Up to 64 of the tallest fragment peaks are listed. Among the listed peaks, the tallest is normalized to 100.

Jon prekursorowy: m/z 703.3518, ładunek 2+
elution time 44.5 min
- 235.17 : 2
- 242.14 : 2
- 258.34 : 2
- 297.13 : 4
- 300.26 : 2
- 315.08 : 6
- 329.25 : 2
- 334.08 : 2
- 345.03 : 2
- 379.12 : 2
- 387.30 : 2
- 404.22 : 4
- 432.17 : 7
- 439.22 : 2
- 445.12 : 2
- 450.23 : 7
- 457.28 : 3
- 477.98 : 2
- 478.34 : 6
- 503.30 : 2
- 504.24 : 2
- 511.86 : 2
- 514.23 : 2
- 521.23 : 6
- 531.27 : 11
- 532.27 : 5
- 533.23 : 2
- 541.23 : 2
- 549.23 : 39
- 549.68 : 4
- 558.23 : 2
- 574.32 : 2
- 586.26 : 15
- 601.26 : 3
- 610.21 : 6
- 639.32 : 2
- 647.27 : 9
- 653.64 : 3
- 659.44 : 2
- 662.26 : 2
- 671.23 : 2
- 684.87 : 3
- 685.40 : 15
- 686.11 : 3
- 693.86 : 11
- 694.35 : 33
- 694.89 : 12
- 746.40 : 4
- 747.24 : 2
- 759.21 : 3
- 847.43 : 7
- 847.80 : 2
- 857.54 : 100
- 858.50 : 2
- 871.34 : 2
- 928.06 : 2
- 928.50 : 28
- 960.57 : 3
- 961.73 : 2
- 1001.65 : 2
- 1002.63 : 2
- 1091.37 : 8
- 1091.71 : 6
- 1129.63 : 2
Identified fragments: 857.54 = y7, 549.23 = b5, 694.35 = parent-H2O(2+), 928.50 = y8, 531.27 = b5-H2O, 647.27 = y5, 450.23 = a4, 478.34 = b4, 315.08 = b3, 521.23 = a5, 1091.71 = y9, 297.13 = b3-H2O, 404.22 = y3, 759.21 = b7, 858.50 = y7 iso1
What it could be:
#1 VSQYAPINETQR: 99%
Modifications: none; Formula: C60H96N18O21; Theoretical neutral mass: 1404.6997 Da; Precursor error: -7.6 ppm; Backbone bonds with an ion: 5 of 11; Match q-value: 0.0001; Precursor neutral mass: 1404.689 Da; Order taken from the database: V1-Q3, P6-I7, N8-E9, T10-R12

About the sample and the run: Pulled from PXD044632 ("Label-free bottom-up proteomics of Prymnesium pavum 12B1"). Material from Prymnesium parvum was analysed. The sample: strain: 12B1; material: lyophilized cell pellet; extract: tryptic peptides (urea/SDS lysate). Protein cleavage by trypsin. Precursors were fragmented using CID; instrument: Orbitrap Fusion. MS2 resolution: low (0.5 m/z tolerance).